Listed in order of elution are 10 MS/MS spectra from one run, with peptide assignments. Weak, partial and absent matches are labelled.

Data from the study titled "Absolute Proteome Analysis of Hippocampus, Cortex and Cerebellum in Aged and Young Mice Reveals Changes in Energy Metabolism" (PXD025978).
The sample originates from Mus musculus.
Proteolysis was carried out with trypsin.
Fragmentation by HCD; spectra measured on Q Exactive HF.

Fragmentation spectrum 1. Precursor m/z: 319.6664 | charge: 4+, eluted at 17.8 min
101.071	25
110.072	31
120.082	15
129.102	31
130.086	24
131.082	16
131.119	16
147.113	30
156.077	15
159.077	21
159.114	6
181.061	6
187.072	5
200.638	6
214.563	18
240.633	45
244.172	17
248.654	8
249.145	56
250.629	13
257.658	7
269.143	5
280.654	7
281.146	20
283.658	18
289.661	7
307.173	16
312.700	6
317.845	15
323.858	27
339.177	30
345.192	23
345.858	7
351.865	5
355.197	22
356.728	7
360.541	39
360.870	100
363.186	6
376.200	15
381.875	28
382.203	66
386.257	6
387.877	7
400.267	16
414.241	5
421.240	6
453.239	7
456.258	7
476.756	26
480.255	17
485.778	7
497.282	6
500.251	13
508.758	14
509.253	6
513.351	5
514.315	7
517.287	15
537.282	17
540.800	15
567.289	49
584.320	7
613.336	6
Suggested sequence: TLQAM[+15.9949]KSHSEK
Confidence in the match: very low, 25%
Other contenders: none in contention
Interpreted peaks:
- y(1), 147.113
- y(3), 363.186
- y(4), 500.251
- y(4)^2+, 250.629
- b(4), 414.241
- b(6)^2+, 345.192
- y(1)-H2O, 129.102
- y(1)-NH3, 130.086
- imm Q, 101.071
- imm H, 110.072

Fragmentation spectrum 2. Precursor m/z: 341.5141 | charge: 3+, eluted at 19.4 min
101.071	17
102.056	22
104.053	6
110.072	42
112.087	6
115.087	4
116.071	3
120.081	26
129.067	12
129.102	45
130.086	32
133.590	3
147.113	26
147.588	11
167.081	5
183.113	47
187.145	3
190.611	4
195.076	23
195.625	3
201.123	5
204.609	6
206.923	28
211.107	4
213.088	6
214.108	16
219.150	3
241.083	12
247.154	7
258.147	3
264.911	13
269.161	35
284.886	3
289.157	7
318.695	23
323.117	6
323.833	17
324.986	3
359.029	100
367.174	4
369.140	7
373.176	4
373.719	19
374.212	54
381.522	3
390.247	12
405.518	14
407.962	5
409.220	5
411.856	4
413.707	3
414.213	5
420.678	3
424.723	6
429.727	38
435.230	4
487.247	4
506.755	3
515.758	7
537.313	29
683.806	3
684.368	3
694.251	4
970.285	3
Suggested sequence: EEQVFRSK
Confidence in the match: low, 60%
Other contenders: none in contention
Interpreted peaks:
- y(1), 147.113
- y(3), 390.247
- y(3)^2+, 195.625
- y(4), 537.313
- y(4)^2+, 269.161
- y(5)^2+, 318.695
- y(1)-H2O, 129.102
- y(1)-NH3, 130.086
- y(6)-H2O^2+, 373.719
- y(6)-NH3^2+, 374.212
- b(2)-H2O, 241.083
- b(3)-H2O, 369.140
- a(1), 102.056
- imm Q, 101.071
- imm R-NH3, 112.087
- imm F, 120.081

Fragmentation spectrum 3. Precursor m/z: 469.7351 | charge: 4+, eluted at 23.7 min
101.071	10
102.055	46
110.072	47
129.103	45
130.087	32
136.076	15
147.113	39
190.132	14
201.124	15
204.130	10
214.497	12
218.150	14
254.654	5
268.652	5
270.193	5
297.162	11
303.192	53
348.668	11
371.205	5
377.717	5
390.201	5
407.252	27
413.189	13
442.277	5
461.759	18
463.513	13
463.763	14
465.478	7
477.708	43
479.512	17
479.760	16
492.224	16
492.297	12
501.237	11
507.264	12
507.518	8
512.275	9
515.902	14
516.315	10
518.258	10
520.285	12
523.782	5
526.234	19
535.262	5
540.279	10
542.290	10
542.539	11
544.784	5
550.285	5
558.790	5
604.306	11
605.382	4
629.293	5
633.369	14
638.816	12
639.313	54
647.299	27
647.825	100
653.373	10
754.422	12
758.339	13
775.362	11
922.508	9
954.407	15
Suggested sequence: unassigned

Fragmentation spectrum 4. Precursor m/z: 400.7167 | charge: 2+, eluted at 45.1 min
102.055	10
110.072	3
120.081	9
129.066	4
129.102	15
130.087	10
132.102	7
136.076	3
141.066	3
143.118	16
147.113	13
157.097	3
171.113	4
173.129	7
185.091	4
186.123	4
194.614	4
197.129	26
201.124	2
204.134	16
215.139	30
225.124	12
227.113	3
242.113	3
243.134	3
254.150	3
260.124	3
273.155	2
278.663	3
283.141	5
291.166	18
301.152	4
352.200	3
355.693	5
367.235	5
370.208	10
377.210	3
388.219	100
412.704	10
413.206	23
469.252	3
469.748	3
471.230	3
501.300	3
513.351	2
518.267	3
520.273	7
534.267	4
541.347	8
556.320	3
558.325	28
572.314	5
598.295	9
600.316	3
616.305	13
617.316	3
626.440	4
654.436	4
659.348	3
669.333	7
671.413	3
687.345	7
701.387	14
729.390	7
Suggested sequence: unknown

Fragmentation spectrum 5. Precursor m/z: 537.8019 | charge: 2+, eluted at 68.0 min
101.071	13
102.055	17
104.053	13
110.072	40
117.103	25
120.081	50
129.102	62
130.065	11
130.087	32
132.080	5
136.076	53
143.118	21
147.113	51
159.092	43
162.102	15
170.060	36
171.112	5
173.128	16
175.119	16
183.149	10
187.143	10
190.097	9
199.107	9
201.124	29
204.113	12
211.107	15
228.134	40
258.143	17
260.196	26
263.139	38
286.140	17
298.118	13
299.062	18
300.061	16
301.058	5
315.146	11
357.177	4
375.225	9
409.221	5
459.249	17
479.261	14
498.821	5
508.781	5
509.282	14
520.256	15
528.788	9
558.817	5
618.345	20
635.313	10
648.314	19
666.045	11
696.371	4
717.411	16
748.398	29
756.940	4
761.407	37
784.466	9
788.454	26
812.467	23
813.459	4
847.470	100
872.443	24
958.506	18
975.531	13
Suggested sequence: VQVLRESPF
Confidence in the match: fairly high, 85%
Other contenders: none in contention
Mods: none; Elemental formula: C49H79N13O14; Calculated mass: 1073.5869 Da; Protein: Putative mitochondrial transporter UCP3 (Ucp3, P56501); Organism: Mus musculus
Interpreted peaks:
- y(2), 263.139
- y(5), 635.313
- y(6), 748.398
- y(7), 847.470
- y(8), 975.531
- b(2), 228.134
- b(7), 812.467
- y(8)-NH3, 958.506
- y(8)-H2O^2+, 479.261
- b(2)-NH3, 211.107
- a(7), 784.466
- p-H2O^2+, 528.788
- imm Q, 101.071
- imm E, 102.055
- imm F, 120.081

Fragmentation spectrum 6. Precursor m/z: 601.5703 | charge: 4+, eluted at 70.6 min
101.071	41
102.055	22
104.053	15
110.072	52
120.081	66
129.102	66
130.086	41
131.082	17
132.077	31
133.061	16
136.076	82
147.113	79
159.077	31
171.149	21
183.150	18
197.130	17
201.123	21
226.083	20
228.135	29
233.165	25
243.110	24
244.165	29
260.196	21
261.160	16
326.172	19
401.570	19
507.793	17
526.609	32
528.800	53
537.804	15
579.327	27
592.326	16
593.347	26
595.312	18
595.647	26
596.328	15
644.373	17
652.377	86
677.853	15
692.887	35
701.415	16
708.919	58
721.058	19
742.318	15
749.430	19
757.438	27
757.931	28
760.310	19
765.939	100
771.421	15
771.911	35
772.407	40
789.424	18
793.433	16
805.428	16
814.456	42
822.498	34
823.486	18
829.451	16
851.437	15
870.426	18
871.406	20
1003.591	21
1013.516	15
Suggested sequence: unknown

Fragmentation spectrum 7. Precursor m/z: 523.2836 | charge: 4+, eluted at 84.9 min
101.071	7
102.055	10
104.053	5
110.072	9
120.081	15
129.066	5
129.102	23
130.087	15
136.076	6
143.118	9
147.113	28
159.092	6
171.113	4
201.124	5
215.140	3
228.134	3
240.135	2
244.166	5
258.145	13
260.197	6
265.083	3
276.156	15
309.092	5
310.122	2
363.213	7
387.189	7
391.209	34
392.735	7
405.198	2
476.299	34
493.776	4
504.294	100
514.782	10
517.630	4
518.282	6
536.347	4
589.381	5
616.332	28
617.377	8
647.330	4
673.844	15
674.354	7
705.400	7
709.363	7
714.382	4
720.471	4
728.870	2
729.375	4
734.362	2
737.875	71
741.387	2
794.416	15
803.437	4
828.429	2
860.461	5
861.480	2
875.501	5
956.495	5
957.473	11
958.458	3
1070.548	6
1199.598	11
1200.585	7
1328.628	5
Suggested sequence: no peptide assigned

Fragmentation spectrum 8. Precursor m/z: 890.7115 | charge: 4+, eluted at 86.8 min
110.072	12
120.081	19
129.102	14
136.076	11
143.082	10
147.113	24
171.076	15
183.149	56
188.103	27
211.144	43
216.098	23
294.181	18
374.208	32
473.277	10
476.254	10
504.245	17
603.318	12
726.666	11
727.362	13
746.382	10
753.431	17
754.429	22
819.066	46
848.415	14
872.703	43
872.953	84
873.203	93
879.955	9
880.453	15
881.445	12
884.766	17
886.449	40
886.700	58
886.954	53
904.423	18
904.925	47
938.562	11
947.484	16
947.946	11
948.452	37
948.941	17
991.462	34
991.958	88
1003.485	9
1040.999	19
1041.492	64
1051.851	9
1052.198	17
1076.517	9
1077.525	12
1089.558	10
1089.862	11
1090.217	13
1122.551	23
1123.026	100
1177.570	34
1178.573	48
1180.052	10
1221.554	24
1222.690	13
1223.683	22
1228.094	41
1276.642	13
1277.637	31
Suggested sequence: no confident match
Some peaks fit a peptide that may have been co-isolated: GADFLVTEVENGGSLGSK, charge 2, m/z 890.44; its peaks: y(1) 147.113, b(5) 504.245, y(9) 848.415, y(10) 947.484, y(11) 1076.517, y(12) 1177.570, y(13) 1276.642

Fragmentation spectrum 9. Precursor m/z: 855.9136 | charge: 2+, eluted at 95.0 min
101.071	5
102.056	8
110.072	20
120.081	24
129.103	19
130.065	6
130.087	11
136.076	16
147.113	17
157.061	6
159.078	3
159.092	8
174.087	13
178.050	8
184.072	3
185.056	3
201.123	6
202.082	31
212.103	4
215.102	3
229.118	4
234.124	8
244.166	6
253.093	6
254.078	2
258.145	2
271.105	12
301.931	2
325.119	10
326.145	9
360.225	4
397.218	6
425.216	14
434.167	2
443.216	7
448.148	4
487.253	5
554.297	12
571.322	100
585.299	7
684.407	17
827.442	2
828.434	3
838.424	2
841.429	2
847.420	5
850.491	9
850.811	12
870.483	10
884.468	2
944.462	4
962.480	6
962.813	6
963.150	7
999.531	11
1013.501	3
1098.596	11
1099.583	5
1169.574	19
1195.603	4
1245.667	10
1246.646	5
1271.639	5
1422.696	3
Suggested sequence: none found

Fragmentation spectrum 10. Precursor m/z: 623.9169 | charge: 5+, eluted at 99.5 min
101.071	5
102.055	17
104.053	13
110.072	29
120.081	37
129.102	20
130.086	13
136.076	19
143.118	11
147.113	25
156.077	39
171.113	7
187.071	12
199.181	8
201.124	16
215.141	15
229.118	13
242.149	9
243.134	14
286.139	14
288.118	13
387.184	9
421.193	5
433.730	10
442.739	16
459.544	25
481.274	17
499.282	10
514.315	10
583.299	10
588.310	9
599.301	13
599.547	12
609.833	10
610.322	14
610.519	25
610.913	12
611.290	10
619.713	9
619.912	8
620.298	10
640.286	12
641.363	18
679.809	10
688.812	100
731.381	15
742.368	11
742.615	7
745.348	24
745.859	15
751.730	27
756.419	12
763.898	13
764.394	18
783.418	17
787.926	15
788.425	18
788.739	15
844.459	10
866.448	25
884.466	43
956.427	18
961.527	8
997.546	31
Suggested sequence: no confident match